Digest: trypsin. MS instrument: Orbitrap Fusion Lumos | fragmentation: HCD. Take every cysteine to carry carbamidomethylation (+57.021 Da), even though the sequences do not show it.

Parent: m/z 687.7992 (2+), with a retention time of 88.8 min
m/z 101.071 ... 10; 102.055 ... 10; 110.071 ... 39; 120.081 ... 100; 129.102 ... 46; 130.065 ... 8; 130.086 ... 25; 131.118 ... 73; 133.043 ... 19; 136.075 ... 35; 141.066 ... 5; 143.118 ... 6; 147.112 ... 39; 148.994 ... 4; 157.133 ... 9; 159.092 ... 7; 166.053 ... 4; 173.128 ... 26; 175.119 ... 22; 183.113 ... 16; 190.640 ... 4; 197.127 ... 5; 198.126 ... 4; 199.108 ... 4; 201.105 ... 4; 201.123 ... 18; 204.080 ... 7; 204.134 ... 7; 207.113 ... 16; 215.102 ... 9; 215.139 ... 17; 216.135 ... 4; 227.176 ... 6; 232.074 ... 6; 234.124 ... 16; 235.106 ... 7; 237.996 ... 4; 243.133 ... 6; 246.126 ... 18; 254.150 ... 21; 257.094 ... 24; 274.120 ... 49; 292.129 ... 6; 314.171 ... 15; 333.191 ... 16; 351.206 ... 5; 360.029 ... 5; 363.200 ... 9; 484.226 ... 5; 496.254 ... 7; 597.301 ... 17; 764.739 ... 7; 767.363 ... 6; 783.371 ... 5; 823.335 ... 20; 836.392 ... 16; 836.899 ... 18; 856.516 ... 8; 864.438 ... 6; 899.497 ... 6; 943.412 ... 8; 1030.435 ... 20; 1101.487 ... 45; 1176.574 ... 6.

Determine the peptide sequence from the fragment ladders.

The precursor ion at m/z 687.7992 carries charge 2+, so its neutral mass is 1373.584 Da.

y series from the C-terminal end, starting value H2O + H+ (19.018):
y1 147.112: +128.094 = K
y2 333.191: +186.079 = W
y3 496.254: +163.063 = Y
y4 597.301: +101.047 = T
y5 783.371: +186.070 = W
y6 943.412: +160.041 = C(+57.02)
y7 1030.435: +87.023 = S
y8 1101.487: +71.052 = A
MH+ - last y ion: 273.10 = maybe C(+57.02) + L/I, or S + W; order not shown

Combined: [273.10 Da]ASCWTYWK. These steps give only the mass of each gap.

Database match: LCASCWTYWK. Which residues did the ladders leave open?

273.10: LC(cam), 273.115 by calculation
The whole peptide comes to 1373.590 Da, against 1373.584 measured.

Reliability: high
What each peak is:
m/z 129.102: y1-H2O
m/z 130.086: y1-NH3
m/z 133.043: C(cam) immonium
m/z 136.075: Y immonium
m/z 147.112: y1
m/z 159.092: W immonium
m/z 246.126: a2
m/z 274.120: b2
m/z 333.191: y2
m/z 496.254: y3
m/z 597.301: y4
m/z 783.371: y5
m/z 943.412: y6
m/z 1030.435: y7
m/z 1101.487: y8